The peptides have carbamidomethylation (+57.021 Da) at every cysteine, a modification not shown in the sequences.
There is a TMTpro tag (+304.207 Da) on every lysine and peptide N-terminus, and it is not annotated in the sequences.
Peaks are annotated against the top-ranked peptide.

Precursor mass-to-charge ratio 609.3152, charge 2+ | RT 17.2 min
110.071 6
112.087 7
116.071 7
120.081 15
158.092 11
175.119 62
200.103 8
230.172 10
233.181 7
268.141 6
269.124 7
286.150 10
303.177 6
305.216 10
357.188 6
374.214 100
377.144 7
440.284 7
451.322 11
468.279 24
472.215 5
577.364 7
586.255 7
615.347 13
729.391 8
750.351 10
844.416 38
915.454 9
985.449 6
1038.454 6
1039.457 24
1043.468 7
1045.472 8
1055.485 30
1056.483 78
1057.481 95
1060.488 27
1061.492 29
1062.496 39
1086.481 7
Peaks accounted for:
| m/z | ion |
|---|---|
| 175.12 | y1 |
| 303.18 | y2 |
| 374.21 | y3 |
| 750.35 | y6 |
| 468.28 | b1 |
| 615.35 | b2 |
| 729.39 | b3 |
| 844.42 | b4 |
| 915.45 | b5 |
| 158.09 | y1-NH3 |
| 286.15 | y2-NH3 |
| 357.19 | y3-NH3 |
| 472.22 | y4-NH3 |
| 586.26 | y5-NH3 |
| 440.28 | a1 |
| 200.10 | internal AQ |
| 377.14 | internal FND |
| 112.09 | immonium R-NH3 |
| 120.08 | immonium F |
| 305.22 | cleaved tag |
Peptide: YFNDAQR, 0.99
Mods: only the fixed ones; Calculated mass: 1216.6161 Da; Mass error: -0.2 ppm; Share of listed intensity explained: 46%; Cleavages seen: 6 of 6; Precursor neutral mass: 1216.616 Da; Order not shown by the fragments: none

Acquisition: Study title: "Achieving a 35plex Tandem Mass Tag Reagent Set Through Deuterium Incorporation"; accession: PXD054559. Species sampled: Homo sapiens. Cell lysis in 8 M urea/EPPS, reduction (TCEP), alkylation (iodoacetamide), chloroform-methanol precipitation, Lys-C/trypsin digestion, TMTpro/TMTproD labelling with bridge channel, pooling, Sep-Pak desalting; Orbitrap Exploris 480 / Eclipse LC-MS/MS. Enzymatic digestion was performed using trypsin. How were the ions fragmented? By HCD.